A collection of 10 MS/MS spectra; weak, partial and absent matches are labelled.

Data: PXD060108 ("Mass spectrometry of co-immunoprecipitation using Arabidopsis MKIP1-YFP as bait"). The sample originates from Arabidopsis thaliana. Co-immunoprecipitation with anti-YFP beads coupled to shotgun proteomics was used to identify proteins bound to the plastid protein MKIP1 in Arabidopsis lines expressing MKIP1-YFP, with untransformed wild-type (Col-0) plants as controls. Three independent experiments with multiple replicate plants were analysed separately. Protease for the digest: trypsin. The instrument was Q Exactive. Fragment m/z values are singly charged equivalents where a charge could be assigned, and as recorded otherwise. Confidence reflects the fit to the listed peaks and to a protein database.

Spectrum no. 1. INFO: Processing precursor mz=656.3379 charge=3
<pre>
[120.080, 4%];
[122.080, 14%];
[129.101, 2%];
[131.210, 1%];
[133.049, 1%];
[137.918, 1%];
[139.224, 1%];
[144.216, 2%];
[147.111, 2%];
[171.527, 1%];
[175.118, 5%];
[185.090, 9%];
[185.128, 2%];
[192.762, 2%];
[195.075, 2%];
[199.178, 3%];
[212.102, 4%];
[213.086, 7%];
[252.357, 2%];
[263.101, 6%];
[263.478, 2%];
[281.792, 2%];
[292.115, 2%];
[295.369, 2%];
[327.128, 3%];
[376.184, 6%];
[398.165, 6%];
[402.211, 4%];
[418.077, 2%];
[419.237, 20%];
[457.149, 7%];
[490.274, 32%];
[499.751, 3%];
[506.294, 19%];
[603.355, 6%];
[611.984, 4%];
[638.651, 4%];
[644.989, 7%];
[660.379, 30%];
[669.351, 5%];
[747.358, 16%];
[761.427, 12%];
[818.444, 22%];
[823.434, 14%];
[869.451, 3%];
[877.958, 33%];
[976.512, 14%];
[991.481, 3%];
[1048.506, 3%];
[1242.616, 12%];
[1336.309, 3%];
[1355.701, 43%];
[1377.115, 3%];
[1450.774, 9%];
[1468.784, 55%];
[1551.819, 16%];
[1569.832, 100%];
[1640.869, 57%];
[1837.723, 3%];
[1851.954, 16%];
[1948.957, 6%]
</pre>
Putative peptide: unassigned

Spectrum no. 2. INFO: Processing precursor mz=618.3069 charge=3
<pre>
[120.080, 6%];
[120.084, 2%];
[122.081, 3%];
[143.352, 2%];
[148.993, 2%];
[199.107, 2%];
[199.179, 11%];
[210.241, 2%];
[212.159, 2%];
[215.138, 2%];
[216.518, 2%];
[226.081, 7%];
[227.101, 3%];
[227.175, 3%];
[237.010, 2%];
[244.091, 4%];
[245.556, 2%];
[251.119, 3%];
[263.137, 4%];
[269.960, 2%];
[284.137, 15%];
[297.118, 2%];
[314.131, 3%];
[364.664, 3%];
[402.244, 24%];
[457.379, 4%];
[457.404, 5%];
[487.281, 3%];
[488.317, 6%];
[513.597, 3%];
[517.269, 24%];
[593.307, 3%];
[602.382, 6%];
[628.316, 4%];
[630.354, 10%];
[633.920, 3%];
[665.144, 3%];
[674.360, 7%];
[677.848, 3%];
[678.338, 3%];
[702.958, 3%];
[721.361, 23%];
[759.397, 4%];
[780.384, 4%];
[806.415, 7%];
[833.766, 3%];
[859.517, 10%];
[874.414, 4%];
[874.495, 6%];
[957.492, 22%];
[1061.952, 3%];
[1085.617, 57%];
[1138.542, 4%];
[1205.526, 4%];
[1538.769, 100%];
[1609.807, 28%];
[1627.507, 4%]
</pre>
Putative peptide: ENAPSVVFIDELDAVGR and a sodium ion in place of a proton (+21.982 Da), position not fixed by the fragments, 90%
Fragment matches: 120.080 imm F; 226.081 b2-H2O; 244.091 b2; 297.118 b3-H2O; 402.244 y4; 513.597 y14^3+; 517.269 y5; 628.316 y11^2+; 630.354 y6; 677.848 y12^2+; 721.361 y13^2+; 759.397 y7; 957.492 b9; 1138.542 y10-H2O; 1205.526 b11-H2O; 1538.769 y14; 1609.807 y15

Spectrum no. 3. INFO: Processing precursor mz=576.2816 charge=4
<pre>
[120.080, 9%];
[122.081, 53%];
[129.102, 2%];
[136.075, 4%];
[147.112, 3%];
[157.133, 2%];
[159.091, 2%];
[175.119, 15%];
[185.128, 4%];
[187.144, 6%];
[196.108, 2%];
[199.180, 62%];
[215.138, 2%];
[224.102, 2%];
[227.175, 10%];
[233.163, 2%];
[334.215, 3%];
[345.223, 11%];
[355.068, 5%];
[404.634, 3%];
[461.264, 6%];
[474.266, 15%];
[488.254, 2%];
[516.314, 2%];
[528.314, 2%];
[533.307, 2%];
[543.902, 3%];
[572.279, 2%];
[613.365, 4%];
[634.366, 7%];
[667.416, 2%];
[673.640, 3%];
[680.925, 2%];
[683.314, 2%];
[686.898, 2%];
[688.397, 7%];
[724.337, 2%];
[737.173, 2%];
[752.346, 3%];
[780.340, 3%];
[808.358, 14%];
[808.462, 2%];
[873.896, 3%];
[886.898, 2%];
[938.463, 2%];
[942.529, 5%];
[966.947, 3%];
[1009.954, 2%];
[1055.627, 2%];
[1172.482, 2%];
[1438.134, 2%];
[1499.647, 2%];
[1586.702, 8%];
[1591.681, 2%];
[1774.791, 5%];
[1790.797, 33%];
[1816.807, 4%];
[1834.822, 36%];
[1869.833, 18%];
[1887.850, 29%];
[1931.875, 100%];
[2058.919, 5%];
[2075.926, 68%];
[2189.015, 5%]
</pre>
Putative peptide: LIGSPPGYVGYTEGGQLTEAVR with a calcium ion in place of two protons (+37.947 Da); the site is not settled, 40%
Fragment matches: 136.075 imm Y; 175.119 y1; 187.144 LT-CO internal; 199.180 a2; 215.138 LT internal; 227.175 b2; 345.223 y3; 474.266 y4; 688.397 y6; 1009.954 y19^2+; 1816.807 y17-H2O; 1834.822 y17; 1931.875 y18; 2058.919 y20-NH3; 2075.926 y20; 2189.015 y21

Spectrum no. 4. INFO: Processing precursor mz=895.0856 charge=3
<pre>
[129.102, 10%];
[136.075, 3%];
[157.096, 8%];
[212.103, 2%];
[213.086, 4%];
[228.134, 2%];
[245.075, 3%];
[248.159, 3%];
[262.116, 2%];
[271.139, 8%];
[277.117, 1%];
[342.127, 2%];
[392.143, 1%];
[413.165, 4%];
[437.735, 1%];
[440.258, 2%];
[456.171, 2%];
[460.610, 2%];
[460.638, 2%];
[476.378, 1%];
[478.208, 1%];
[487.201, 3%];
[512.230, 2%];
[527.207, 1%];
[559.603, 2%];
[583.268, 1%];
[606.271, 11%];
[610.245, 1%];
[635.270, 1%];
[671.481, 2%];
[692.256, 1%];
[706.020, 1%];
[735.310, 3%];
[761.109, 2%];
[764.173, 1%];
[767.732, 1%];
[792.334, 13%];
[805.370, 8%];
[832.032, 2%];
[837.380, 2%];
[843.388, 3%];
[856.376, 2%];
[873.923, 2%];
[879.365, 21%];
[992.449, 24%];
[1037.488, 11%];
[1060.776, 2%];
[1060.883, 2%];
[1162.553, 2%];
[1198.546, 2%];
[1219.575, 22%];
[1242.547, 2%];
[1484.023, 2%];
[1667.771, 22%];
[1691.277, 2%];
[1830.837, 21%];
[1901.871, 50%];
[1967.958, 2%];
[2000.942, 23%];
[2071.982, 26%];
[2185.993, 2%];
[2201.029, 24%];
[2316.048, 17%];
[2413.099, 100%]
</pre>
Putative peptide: no peptide assigned

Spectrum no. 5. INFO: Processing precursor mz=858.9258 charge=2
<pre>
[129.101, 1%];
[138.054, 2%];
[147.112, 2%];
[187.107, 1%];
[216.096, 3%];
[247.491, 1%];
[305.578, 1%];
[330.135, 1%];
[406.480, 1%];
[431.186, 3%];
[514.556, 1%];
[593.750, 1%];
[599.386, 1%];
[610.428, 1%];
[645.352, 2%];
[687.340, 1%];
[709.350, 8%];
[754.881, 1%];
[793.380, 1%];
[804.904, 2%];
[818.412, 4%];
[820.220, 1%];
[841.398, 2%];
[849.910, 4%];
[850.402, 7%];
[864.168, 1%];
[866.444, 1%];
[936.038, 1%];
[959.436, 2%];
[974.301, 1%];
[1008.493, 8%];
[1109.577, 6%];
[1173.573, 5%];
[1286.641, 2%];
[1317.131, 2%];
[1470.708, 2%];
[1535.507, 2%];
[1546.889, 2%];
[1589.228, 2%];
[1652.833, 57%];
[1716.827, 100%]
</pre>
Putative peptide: TNNTLTIIDSGIGM(+15.99)TK and a sodium ion in place of a proton (+21.982 Da), position not fixed by the fragments, 40%
Fragment matches: 129.101 y1-H2O; 147.112 y1; 216.096 b2; 330.135 b3; 431.186 b4; 645.352 y7-CH4SO; 709.350 y7; 849.910 prec-H2O^2+; 850.402 prec-NH3^2+; 959.436 y9; 1008.493 b9; 1109.577 y11-CH4SO; 1173.573 y11; 1286.641 y12; 1716.827 prec

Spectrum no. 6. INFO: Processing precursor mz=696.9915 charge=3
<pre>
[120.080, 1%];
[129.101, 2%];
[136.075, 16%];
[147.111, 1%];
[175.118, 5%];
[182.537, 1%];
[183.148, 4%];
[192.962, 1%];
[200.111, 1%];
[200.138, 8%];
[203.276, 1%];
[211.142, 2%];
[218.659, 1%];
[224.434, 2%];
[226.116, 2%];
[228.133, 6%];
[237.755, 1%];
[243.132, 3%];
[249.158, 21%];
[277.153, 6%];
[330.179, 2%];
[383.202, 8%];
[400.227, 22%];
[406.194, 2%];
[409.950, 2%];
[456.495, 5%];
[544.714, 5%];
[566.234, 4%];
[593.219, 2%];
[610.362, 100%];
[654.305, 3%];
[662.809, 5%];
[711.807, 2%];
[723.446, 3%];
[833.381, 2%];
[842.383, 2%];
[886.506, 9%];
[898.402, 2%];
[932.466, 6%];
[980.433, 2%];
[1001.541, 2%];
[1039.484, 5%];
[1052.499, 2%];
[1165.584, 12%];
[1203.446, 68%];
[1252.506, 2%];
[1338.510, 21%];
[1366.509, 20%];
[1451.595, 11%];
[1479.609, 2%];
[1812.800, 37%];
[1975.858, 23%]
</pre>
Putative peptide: IYELMDAVDDYIPIPQR and a calcium ion in place of two protons (+37.947 Da), position not fixed by the fragments, 90%
Fragment matches: 136.075 imm Y; 175.118 y1; 183.148 IP-CO internal; 211.142 IP internal; 226.116 PQ internal; 243.132 EL internal; 249.158 a2; 277.153 b2; 383.202 y3-NH3; 400.227 y3; 406.194 b3; 610.362 y5; 662.809 y11^2+; 711.807 y12-NH3^2+; 723.446 y6; 833.381 y14-H2O^2+; 842.383 y14^2+; 886.506 y7; 1001.541 y8; 1203.446 b10; 1338.510 a11; 1366.509 b11; 1812.800 y15; 1975.858 y16

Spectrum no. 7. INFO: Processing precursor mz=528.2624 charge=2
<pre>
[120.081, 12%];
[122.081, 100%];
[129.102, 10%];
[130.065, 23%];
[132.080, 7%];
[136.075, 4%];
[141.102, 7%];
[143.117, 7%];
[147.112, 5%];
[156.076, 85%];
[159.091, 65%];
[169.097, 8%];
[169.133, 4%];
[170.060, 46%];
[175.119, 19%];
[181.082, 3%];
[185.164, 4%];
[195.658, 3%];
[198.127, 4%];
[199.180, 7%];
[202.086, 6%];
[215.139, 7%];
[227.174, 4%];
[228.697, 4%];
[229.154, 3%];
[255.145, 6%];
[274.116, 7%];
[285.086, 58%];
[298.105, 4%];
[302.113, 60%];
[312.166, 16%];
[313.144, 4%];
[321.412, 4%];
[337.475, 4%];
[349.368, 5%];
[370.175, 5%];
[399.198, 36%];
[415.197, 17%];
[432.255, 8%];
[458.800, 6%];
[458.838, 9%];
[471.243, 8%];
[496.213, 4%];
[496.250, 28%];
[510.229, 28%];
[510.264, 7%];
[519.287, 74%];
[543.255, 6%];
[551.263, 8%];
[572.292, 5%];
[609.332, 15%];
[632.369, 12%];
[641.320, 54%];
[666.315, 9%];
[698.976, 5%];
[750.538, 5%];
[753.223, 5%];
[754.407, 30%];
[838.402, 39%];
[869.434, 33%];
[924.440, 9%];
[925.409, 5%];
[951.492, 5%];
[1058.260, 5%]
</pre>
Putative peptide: WDLLESGVH, 99%
Peptide ends: one end was not made by the enzyme
Fragment matches: 156.076 y1; 159.091 imm W; 199.180 LL-CO internal; 227.174 LL internal; 255.145 y2; 274.116 a2; 302.113 b2; 312.166 y3; 399.198 y4; 415.197 b3; 471.243 DLLE internal; 510.229 y5-H2O; 641.320 y6; 754.407 y7; 869.434 y8

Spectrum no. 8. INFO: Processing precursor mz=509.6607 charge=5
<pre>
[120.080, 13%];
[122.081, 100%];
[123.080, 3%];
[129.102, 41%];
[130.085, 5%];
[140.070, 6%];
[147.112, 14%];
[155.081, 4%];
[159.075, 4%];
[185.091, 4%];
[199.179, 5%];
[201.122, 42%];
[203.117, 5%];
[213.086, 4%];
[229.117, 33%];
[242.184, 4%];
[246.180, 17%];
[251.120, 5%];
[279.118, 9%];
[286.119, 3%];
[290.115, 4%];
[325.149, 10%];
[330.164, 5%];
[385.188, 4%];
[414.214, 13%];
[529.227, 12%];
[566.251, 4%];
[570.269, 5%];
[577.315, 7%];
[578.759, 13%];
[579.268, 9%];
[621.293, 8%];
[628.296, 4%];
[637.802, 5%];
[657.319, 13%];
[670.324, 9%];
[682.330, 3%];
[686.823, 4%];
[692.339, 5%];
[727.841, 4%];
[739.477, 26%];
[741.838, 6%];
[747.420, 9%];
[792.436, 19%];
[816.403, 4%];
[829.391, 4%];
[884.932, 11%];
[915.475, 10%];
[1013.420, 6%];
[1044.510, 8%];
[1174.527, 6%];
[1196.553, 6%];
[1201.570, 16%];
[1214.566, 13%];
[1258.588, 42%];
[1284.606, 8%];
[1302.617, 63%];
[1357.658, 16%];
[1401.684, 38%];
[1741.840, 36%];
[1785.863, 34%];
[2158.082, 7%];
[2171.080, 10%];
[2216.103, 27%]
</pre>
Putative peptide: unassigned

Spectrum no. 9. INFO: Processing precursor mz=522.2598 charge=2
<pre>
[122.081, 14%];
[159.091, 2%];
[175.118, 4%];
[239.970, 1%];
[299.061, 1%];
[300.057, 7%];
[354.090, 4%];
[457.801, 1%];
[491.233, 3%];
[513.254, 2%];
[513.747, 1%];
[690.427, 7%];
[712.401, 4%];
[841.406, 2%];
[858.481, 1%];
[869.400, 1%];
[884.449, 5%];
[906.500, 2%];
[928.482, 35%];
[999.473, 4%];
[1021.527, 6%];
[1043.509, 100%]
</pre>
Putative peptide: DTDILAAFR + a sodium ion in place of a proton (+21.982 Da) (site open), 30%
Fragment matches: 175.118 y1; 354.090 b3; 513.254 prec-H2O^2+; 513.747 prec-NH3^2+; 690.427 y6; 841.406 a8; 869.400 b8; 928.482 y8; 1043.509 prec

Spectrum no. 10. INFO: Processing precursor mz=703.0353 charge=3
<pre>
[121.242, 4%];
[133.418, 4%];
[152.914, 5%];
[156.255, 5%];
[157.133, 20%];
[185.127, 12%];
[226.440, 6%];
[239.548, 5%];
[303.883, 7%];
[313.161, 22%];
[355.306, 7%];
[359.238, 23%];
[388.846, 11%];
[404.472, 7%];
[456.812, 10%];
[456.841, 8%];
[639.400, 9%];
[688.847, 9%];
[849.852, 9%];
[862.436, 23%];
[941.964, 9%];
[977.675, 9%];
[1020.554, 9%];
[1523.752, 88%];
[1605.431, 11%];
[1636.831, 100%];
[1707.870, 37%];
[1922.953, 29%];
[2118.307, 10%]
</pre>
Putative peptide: ALTNAIGNLNLQGPYADALR and a sodium ion in place of a proton (+21.982 Da), position not fixed by the fragments, 35%
Fragment matches: 157.133 a2; 185.127 b2; 359.238 y3; 1523.752 y14; 1636.831 y15; 1707.870 y16; 1922.953 y18